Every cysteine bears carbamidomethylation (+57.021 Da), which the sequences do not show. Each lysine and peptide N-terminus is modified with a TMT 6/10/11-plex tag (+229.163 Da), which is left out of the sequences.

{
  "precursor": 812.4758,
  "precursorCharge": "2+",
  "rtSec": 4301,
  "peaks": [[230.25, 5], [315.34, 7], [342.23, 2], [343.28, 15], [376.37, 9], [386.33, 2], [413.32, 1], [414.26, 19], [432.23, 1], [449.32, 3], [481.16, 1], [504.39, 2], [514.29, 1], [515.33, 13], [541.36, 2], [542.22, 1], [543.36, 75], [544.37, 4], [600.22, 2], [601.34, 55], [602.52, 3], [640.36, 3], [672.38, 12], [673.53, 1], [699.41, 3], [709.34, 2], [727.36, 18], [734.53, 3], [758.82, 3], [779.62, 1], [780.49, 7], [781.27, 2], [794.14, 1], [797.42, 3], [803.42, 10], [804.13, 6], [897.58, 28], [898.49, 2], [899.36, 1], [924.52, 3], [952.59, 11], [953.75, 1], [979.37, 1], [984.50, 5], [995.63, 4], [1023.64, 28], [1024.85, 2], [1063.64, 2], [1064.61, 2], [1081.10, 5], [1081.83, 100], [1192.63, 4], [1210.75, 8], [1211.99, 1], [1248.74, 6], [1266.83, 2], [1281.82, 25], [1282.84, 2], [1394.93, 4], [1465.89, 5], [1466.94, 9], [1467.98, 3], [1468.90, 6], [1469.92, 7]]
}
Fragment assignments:
* 315.34 = a1
* 343.28 = b1
* 376.37 = y1
* 386.33 = a2
* 414.26 = b2
* 449.32 = y6 2+
* 504.39 = y2
* 515.33 = a3
* 541.36 = y8 2+
* 543.36 = b3
* 544.37 = b3 iso1
* 601.34 = y3
* 602.52 = y3 iso1
* 640.36 = b4
* 672.38 = y4
* 673.53 = y4 iso1
* 699.41 = a5
* 709.34 = b5-H2O
* 727.36 = b5
* 803.42 = precursor-H2O 2+
* 897.58 = y6
* 898.49 = y6 iso1
* 924.52 = a7
* 952.59 = b7
* 953.75 = b7 iso1
* 984.50 = y7
* 995.63 = a8
* 1023.64 = b8
* 1063.64 = y8-H2O
* 1081.83 = y8
* 1192.63 = y9-H2O
* 1210.75 = y9
* 1248.74 = b10
* 1281.82 = y10
* 1282.84 = y10 iso1
Peptide call: IAEPSPQAPQK
Posterior probability: 99%
Runners-up: -
Modified residues: only the fixed ones
Chemical formula: C67[13C]8H124N16[15N]2O21
Mass error: -1.7 ppm
Cleavages seen: 9 of 10
Taxon: Paratrimastix pyriformis

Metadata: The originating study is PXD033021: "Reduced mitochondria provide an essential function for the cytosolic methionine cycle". The biological source of the sample is Paratrimastix pyriformis. Sample details: material: cells; tmt channels: differential centrifugation subcellular fractions (LOPIT). The proteins underwent trypsin digestion. Setup: Orbitrap Fusion, CID. The fragment scans are low resolution (about ±0.5 m/z).